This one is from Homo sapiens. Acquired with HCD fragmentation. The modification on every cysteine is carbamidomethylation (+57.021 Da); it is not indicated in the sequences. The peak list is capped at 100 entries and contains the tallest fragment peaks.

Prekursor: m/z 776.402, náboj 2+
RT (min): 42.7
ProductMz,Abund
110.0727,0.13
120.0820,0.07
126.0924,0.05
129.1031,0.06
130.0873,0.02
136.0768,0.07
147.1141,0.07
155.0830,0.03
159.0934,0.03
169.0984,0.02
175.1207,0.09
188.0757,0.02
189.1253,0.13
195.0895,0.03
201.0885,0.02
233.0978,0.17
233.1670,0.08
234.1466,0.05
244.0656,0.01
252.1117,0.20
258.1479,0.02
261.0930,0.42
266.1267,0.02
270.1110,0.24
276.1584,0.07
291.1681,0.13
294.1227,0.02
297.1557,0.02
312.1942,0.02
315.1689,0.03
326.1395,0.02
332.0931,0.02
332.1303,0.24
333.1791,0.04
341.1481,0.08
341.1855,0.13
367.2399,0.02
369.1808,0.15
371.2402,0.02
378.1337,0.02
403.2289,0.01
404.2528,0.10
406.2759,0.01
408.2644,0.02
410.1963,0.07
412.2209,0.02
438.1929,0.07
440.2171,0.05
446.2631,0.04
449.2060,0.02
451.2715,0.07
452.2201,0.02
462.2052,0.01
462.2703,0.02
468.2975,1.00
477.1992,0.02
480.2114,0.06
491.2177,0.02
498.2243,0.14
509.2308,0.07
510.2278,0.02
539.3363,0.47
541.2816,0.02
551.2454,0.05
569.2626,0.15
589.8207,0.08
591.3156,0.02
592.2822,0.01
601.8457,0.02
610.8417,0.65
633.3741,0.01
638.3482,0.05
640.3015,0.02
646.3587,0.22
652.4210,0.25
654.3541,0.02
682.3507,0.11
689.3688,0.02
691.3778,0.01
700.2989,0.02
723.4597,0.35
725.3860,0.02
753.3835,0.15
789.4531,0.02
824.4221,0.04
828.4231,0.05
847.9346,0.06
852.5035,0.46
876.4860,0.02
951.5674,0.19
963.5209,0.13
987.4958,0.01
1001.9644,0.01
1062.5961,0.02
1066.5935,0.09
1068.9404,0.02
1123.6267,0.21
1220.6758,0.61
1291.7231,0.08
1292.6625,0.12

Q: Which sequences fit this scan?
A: MEAPGDVEALAPPVR, probability 0.99

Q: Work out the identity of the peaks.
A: 155.0830 -> int. PG, 169.0984 -> int. AP, 175.1207 -> y1, 201.0885 -> int. EA, 233.0978 -> a2, 261.0930 -> b2, 270.1110 -> int. PGD, 332.1303 -> b3, 341.1481 -> int. APGD, 369.1808 -> int. PGDV, 371.2402 -> y3, 451.2715 -> y4-NH3, 468.2975 -> y4, 498.2243 -> int. PGDVE, 539.3363 -> y5, 569.2626 -> int. PGDVEA, 610.8417 -> y12^2+, 646.3587 -> y13^2+, 652.4210 -> y6, 700.2989 -> b7, 723.4597 -> y7, 852.5035 -> y8, 951.5674 -> y9, 1066.5935 -> y10, 1123.6267 -> y11, 1220.6758 -> y12, 1291.7231 -> y13

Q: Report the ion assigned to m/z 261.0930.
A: The peak at m/z 261.0930 comes from b2, that is, the first 2 residues (ME), charge 1+.

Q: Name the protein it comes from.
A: Adhesion G protein-coupled receptor E5 (ADGRE5, P48960), residues 309 to 323.

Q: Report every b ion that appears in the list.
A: b2, b3 and b7.

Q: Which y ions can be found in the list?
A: y1, y3, y4, y5, y6, y7, y8, y9, y10, y11, y12 and y13.